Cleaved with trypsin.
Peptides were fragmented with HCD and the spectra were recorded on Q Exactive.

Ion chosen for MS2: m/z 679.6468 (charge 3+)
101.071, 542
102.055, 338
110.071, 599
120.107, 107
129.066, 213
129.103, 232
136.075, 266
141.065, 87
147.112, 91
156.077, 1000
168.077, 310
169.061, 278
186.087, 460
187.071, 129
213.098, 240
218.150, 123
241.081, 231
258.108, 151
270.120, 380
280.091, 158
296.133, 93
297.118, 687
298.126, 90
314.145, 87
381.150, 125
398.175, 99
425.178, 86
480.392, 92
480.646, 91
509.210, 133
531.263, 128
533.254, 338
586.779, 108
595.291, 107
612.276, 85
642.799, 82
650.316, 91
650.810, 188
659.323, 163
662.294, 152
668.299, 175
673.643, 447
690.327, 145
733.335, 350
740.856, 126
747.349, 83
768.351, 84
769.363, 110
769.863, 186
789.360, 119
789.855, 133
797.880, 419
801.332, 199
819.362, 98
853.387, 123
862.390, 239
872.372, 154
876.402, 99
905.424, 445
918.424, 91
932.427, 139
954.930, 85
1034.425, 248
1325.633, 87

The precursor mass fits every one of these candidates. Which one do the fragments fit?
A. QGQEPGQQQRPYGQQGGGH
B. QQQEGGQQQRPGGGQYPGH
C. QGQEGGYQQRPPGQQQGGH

Answer: C

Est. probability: 0.99
Identified fragments:
- 101.071: a1
- 102.055: imm. E
- 110.071: imm. H
- 136.075: imm. Y
- 156.077: y1
- 168.077: b2-H2O
- 169.061: b2-NH3
- 186.087: b2
- 187.071: int. EG
- 213.098: y2
- 258.108: int. QE
- 270.120: y3
- 296.133: b3-H2O
- 297.118: b3-NH3
- 314.145: b3
- 381.150: y4-NH3
- 398.175: y4
- 425.178: b4-H2O
- 509.210: y5-NH3
- 531.263: y10^2+
- 586.779: y11-NH3^2+
- 595.291: y11^2+
- 650.810: y12-NH3^2+
- 659.323: y12^2+
- 673.643: parent-H2O^3+
- 740.856: y13^2+
- 747.349: b14-H2O^2+
- 769.363: y14^2+
- 769.863: y14^2+ isotope
- 789.360: y15-NH3^2+
- 789.855: y15-NH3^2+ isotope
- 797.880: y15^2+
- 853.387: y16-H2O^2+
- 862.390: y16^2+
- 905.424: y9
- 932.427: b18-H2O^2+
- 954.930: y18^2+